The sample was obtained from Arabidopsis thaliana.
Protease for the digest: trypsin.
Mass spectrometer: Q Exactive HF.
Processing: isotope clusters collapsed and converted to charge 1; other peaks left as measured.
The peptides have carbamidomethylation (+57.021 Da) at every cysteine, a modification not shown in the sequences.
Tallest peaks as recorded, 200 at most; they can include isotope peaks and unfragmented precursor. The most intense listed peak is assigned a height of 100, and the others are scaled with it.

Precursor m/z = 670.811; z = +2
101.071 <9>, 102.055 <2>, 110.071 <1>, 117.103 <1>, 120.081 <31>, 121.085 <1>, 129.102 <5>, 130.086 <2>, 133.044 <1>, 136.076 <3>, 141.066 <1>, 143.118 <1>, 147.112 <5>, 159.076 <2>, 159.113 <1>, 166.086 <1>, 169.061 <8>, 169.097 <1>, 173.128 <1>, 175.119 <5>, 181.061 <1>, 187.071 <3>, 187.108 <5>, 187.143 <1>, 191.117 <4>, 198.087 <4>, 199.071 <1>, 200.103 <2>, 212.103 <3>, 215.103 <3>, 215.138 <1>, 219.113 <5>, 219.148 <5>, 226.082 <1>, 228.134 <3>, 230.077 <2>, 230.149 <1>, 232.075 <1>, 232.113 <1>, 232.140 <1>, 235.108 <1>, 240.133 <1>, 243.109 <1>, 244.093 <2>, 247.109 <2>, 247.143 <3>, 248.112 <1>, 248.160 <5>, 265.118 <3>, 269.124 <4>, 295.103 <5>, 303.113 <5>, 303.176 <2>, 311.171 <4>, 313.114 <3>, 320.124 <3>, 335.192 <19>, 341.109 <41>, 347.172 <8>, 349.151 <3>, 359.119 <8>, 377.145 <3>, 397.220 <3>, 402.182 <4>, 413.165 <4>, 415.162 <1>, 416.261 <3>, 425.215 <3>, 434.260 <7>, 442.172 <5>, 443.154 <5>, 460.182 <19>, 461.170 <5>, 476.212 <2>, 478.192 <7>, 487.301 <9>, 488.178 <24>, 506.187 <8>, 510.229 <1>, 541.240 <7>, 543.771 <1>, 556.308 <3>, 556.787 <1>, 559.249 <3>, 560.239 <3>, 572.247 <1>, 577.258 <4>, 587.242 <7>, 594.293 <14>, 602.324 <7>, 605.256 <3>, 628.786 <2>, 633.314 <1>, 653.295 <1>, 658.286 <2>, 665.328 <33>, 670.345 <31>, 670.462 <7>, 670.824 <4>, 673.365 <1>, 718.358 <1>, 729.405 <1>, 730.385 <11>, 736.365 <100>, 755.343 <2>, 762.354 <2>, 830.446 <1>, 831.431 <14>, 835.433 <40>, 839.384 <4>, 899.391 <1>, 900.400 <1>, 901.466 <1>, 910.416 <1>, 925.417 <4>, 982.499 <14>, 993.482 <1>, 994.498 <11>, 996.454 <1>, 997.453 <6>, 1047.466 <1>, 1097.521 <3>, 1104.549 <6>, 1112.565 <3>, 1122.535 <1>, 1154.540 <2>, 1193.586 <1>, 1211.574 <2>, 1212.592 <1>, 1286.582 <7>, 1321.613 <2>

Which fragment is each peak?
147.112 is y1; 248.160 is y2; 335.192 is y3; 434.260 is y4; 594.293 is y5; 665.328 is y6; 736.365 is y7; 835.433 is y8; 982.499 is y9; 1097.521 is y10; 1154.540 is y11; 1211.574 is y12; 187.071 is b2; 244.093 is b3; 359.119 is b4; 506.187 is b5; 605.256 is b6; 129.102 is y1-H2O; 130.086 is y1-NH3; 230.149 is y2-H2O; 577.258 is y5-NH3; 718.358 is y7-H2O; 169.061 is b2-H2O; 226.082 is b3-H2O; 341.109 is b4-H2O; 488.178 is b5-H2O; 587.242 is b6-H2O; 658.286 is b7-H2O; 102.055 is a1; 159.076 is a2; 478.192 is a5; 159.113 is internal VS-CO; 169.097 is internal VS-H2O; 187.108 is internal VS; 219.148 is internal FV-CO; 230.077 is internal GGD; 232.075 is internal AC; 247.143 is internal FV; 303.113 is internal AAC; 320.124 is internal GDF; 377.145 is internal GGDF; 402.182 is internal VAAC; 120.081 is imm F; 133.044 is imm C(cam); 121.085 is imm F M+1

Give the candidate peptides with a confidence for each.
EGGDFVAACVSTK (almost certain)

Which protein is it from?
Suppressor of mec-8 and unc-52 protein homolog 1 (SMU1, Q8W117), residues 439 to 451 (shared; other genes: 2).

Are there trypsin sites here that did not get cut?
Zero.

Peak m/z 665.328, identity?
That peak, m/z 665.328, is y6: the last 6 residues (ACVSTK), charge 1+.